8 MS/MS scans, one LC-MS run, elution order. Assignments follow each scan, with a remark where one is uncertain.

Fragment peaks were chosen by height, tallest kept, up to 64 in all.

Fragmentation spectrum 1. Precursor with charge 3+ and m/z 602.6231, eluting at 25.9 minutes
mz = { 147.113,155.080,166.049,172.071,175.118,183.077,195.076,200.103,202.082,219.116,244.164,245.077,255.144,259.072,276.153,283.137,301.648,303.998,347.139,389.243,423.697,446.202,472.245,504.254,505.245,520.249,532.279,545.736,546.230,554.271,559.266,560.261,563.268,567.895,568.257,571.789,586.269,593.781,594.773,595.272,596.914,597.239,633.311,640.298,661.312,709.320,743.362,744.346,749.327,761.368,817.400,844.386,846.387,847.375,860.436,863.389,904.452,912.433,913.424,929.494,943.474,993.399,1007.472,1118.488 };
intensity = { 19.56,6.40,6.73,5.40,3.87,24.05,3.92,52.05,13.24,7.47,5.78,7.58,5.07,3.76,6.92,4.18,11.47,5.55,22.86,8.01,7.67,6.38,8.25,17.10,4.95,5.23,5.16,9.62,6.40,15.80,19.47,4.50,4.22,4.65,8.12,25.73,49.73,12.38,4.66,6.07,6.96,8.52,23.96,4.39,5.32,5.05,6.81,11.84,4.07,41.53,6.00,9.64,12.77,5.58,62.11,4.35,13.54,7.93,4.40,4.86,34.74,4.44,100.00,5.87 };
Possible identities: no reliable match
Neutral mass: 1804.847 Da

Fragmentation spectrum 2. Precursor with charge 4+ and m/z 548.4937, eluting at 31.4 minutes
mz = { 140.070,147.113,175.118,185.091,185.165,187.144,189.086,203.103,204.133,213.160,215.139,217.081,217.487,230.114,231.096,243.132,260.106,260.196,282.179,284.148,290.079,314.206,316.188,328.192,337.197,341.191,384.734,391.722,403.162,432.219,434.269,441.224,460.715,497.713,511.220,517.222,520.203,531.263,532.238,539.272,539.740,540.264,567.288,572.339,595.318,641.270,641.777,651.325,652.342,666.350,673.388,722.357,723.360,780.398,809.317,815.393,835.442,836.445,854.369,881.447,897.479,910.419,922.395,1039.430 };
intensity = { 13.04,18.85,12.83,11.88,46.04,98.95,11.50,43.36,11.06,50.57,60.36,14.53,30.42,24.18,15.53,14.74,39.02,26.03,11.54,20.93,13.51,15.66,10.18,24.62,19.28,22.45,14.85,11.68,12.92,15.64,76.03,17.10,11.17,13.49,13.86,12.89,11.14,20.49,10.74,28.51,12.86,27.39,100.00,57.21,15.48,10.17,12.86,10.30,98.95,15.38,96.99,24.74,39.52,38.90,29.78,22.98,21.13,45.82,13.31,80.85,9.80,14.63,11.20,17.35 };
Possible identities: {"TEN(deam)GAHQDNALEEDVPEHGK": "65%", "TENGAHQDN(deam)ALEEDVPEHGK": "10%"}
The fragments leave the site open.
Neutral mass: 2189.946 Da
Annotation for the leading candidate: 147.113: y1 | 203.103: a2 | 204.133: y2 | 231.096: b2 | 284.148: y5²⁺ | 341.191: y3 | 511.220: y9-H2O²⁺ | 520.203: b10²⁺ | 567.288: y5 | 641.270: b12²⁺ | 641.777: b12²⁺ isotope | 666.350: y6 | 910.419: y8

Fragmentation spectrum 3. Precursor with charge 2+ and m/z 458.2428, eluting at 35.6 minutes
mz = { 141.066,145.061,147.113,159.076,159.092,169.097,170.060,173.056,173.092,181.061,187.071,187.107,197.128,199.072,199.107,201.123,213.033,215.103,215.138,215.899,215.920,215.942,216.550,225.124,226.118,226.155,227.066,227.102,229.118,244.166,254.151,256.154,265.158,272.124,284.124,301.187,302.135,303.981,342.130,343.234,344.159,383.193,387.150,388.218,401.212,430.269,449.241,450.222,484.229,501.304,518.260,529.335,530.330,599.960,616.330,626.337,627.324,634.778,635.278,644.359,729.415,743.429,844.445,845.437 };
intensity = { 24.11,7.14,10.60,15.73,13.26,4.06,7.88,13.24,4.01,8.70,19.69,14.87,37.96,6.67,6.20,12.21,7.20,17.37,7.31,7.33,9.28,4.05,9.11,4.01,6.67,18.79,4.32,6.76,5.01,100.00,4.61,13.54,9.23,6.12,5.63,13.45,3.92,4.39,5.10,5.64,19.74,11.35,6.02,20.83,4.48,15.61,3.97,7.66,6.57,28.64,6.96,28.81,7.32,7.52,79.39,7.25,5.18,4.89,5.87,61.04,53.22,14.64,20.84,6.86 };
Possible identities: {"ADIDISGPK": "85%", "GDVDVSVPK": "5%"}
The evidence is split between these peptides.
Theoretical neutral mass: 914.4709 Da; Bonds covered: 8 of 8; Neutral mass: 914.471 Da
Annotation for the leading candidate: 147.113: y1 | 159.076: a2 | 187.071: b2 | 226.155: y2-H2O | 244.166: y2 | 301.187: y3 | 388.218: y4 | 449.241: precursor-H2O²⁺ | 501.304: y5 | 616.330: y6 | 729.415: y7 | 844.445: y8

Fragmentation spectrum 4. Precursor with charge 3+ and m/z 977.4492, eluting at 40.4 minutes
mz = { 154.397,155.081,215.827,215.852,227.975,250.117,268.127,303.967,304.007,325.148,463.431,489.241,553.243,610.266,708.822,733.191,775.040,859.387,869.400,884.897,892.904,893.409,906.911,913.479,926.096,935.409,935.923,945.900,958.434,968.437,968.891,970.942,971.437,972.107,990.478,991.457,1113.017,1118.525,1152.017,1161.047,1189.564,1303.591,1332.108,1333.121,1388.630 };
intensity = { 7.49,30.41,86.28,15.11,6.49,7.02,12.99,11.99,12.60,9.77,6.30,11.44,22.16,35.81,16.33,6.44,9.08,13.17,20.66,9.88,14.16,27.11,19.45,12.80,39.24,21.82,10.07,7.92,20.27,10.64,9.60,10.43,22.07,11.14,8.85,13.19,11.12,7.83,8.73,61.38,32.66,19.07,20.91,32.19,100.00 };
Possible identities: {"GPP(ox)GPMGPP(ox)GLAGP(ox)PGESGREGAP(ox)GAEGSP(ox)GR": "20%", "GPP(ox)GPMGP(ox)PGLAGPP(ox)GESGREGAP(ox)GAEGSP(ox)GR": "20%"}
The fragments leave the site open.
Neutral mass: 2929.326 Da
Annotation for the leading candidate: 155.081: b2 | 250.117: b3-H2O | 268.127: b3 | 325.148: b4 | 489.241: y5 | 553.243: b6 | 610.266: b7 | 708.822: y15²⁺ | 859.387: y9 | 906.911: y19²⁺ | 935.409: y20²⁺ | 958.434: y31³⁺ | 970.942: y21²⁺ | 971.437: precursor-H2O³⁺ | 990.478: b11 | 1113.017: b25-NH3²⁺ | 1118.525: b13 | 1152.017: y25-H2O²⁺ | 1161.047: y25²⁺ | 1189.564: y26²⁺ | 1303.591: y28²⁺ | 1332.108: y29²⁺ | 1388.630: y30²⁺

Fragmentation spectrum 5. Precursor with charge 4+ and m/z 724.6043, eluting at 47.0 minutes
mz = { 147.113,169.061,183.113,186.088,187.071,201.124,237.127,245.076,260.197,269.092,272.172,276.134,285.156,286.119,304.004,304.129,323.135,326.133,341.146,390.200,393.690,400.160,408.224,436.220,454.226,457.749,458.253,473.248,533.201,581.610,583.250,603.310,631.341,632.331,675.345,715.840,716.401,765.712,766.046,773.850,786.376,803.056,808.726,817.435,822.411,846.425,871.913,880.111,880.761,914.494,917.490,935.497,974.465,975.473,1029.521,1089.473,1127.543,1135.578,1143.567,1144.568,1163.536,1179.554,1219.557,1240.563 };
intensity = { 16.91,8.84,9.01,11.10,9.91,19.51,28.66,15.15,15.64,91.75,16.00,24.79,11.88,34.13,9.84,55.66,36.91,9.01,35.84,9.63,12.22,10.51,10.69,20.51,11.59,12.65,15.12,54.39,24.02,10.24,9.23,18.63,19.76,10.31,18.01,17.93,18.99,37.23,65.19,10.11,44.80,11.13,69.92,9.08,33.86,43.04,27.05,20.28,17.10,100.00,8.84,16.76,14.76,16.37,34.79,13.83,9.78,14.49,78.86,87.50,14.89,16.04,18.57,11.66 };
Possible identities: {"EGATLEGERPLPVEAEKN(deam)STPSEPGSGR": "90%"}
Theoretical neutral mass: 2894.3894 Da; Bonds covered: 11 of 27; Neutral mass: 2894.388 Da
Annotation: 169.061: b2-H2O | 187.071: b2 | 237.127: y5²⁺ | 341.146: b4-H2O | 393.690: y8²⁺ | 454.226: b5-H2O | 473.248: y5 | 581.610: y17³⁺ | 765.712: y22³⁺ | 766.046: y22³⁺ isotope | 773.850: y15²⁺ | 786.376: y8 | 808.726: y23³⁺ | 846.425: y24³⁺ | 871.913: y17²⁺ | 880.111: y25³⁺ | 974.465: y10 | 975.473: y10 isotope | 1089.473: y11 | 1135.578: b11-H2O

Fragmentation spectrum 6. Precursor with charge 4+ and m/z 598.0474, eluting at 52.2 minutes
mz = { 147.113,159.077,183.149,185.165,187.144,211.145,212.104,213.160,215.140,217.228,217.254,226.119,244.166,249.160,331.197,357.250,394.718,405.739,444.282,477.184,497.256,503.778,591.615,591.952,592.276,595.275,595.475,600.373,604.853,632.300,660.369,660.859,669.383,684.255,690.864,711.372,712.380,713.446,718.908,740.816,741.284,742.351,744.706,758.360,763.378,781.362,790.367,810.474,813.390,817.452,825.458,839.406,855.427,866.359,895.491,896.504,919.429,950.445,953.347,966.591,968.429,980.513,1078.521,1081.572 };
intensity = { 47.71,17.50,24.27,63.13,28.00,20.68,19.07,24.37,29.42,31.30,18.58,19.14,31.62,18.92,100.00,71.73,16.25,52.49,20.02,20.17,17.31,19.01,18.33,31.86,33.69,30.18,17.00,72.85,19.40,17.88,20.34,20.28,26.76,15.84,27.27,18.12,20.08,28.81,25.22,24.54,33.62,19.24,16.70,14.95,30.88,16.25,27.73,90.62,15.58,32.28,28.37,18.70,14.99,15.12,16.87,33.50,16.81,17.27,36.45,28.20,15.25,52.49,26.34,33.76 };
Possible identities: {"TGSEHGDGPDVEGK(cam)GVPNLEPIK": "70%"}
Neutral mass: 2388.160 Da
Annotation: 147.113: y1 | 159.077: b2 | 357.250: y3 | 405.739: y7²⁺ | 477.184: b10²⁺ | 604.853: y11²⁺ | 660.369: y12-H2O²⁺ | 660.859: y12-NH3²⁺ | 669.383: y12²⁺ | 684.255: b7 | 718.908: y13²⁺ | 740.816: b15²⁺ | 741.284: b8 | 763.378: y22³⁺ | 810.474: y7 | 953.347: b10

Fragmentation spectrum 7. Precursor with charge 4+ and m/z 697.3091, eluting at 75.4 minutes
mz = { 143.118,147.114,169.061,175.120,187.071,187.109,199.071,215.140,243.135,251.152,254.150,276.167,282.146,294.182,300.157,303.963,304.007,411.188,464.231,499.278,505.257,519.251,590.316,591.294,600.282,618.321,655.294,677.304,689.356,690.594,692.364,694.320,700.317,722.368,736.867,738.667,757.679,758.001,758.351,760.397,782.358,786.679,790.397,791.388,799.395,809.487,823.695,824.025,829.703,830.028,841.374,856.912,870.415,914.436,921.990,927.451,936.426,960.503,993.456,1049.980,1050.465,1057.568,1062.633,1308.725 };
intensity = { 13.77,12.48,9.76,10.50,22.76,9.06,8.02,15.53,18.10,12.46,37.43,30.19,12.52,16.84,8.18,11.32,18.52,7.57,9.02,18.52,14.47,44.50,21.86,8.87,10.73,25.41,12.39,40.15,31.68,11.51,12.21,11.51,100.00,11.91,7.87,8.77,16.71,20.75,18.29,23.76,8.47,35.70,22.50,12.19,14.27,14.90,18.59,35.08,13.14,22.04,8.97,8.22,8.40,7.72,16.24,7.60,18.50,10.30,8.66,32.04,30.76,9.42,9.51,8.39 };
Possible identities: {"EGIESGDP(ox)GTDDGRFYFHLGDAMQR": "90%"}
Theoretical neutral mass: 2785.2038 Da; Bonds covered: 15 of 24; Neutral mass: 2785.207 Da
Annotation: 169.061: b2-H2O | 175.120: y1 | 187.071: b2 | 282.146: b3-H2O | 300.157: b3 | 411.188: b4-H2O | 464.231: y8²⁺ | 505.257: y4 | 677.304: y6 | 700.317: y18³⁺ | 738.667: y19³⁺ | 757.679: y20³⁺ | 786.679: y21³⁺ | 790.397: y7 | 799.395: y13²⁺ | 829.703: y22³⁺ | 856.912: y14²⁺ | 914.436: y15²⁺ | 927.451: y8 | 993.456: y17²⁺ | 1049.980: y18²⁺

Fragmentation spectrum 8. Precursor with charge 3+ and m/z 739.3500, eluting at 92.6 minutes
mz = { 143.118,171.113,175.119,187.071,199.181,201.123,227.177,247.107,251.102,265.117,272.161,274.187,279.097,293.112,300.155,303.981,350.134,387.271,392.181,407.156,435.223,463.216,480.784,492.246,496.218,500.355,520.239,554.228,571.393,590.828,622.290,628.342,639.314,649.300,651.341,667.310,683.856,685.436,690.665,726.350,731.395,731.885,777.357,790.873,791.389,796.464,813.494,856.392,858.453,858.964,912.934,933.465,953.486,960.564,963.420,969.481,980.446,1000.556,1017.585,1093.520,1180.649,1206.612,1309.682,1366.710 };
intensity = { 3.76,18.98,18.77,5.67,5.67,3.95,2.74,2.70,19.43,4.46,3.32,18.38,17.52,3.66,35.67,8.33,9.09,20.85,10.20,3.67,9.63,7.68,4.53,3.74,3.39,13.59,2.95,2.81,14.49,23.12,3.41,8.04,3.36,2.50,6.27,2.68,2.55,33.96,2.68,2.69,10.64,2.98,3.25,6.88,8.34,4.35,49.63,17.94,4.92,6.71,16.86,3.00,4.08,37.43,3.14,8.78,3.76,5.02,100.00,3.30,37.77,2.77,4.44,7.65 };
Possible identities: {"DYLLMEEEFIRNQEQMK": "90%"}
Theoretical neutral mass: 2215.0289 Da; Bonds covered: 7 of 16; Neutral mass: 2215.028 Da
Annotation: 251.102: a2 | 279.097: b2 | 392.181: b3 | 726.350: y11²⁺ | 777.357: y6 | 790.873: y12²⁺ | 856.392: y13²⁺ | 912.934: y14²⁺ | 933.465: y7 | 969.481: y15²⁺

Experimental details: Species of origin: Bos taurus. Holstein bull calves were fed a high or moderate plane of nutrition for the first 12 weeks of life. Testes parenchyma proteomes were compared to see how early life nutrition affects testicular development. Recorded for this sample: material: testes parenchyma. Digestion of the proteins employed trypsin. MS instrument: Q Exactive | fragmentation: HCD.